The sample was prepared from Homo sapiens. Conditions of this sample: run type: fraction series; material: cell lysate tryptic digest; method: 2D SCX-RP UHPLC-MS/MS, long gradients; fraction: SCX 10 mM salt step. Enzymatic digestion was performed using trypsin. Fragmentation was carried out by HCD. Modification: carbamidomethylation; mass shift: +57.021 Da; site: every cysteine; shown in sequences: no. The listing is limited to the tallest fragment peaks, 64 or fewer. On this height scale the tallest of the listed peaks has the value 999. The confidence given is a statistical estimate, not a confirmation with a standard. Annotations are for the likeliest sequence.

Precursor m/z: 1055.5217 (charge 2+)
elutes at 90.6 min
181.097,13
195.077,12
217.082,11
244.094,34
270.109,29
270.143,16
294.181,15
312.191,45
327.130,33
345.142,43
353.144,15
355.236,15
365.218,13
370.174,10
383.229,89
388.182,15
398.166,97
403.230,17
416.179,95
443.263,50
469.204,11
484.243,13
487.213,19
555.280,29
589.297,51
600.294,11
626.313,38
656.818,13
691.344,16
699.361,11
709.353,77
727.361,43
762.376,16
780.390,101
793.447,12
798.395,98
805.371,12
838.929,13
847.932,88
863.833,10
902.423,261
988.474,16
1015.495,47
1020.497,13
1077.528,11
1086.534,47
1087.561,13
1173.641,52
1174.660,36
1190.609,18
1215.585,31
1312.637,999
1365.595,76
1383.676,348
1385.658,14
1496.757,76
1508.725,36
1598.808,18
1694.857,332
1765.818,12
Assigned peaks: 403.230: y3; 589.297: y5; 805.371: y7; 902.423: y8; 1015.495: y9; 1086.534: y10; 1215.585: y11; 1312.637: y12; 656.818: y12(2+); 1383.676: y13; 1496.757: y14; 1694.857: y16; 847.932: y16(2+); 244.094: b3; 345.142: b4; 416.179: b5; 727.361: b8; 798.395: b9; 838.929: y16-H2O(2+); 327.130: b4-H2O; 398.166: b5-H2O; 709.353: b8-H2O; 780.390: b9-H2O; 1077.528: b12-H2O; 1190.609: b13-H2O; 388.182: a5; 217.082: int. DT; 270.143: int. TAP; 294.181: int. PTL-H2O; 312.191: int. PTL; 383.229: int. APTL
Rank 1: GADTAPTLAPEALPSQ[Deamidated]GEVER (confident, 99%)
PTMs: deamidation on Q16 | Chemical formula: C89H144N24O35 | Monoisotopic mass: 2109.0226 Da | Cleavages seen: 13 of 20 | Measured neutral mass: 2109.029 Da | Residues whose order the peaks leave open: G1-D3, P6-T7, S15-Q16, G17-E18, V19-R21